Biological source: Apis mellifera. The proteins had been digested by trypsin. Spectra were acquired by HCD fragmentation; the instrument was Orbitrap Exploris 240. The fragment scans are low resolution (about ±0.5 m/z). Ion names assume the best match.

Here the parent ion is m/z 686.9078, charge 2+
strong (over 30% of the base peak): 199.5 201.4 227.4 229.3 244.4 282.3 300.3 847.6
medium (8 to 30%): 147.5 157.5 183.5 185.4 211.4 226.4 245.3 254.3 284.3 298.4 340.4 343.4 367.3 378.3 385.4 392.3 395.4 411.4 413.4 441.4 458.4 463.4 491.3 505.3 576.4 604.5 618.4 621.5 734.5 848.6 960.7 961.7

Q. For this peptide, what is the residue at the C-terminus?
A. Lysine (K)

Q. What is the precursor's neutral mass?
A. 1371.801 Da, i.e. (m/z − 1.00728) × 2.

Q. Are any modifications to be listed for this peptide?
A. No, there is none to report.

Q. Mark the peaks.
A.
244.4: y2
343.4: y3
458.4: y4
621.5: y5
734.5: y6
847.6: y7
960.7: y8
229.3: b2
300.3: b3
413.4: b4
441.4: y4-17
604.5: y5-17
282.3: b3-18
395.4: b4-18
201.4: a2
385.4: a4
848.6: y7 iso1
961.7: y8 iso1

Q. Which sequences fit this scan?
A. EVALILIYDVPK
Posterior probability: 0.99

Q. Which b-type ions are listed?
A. b2, b3 and b4.

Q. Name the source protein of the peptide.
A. Apolipophorins (LOC408961, A0A7M7SQ18), residues 2151 to 2162.

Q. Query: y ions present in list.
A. y2, y3, y4, y5, y6, y7 and y8.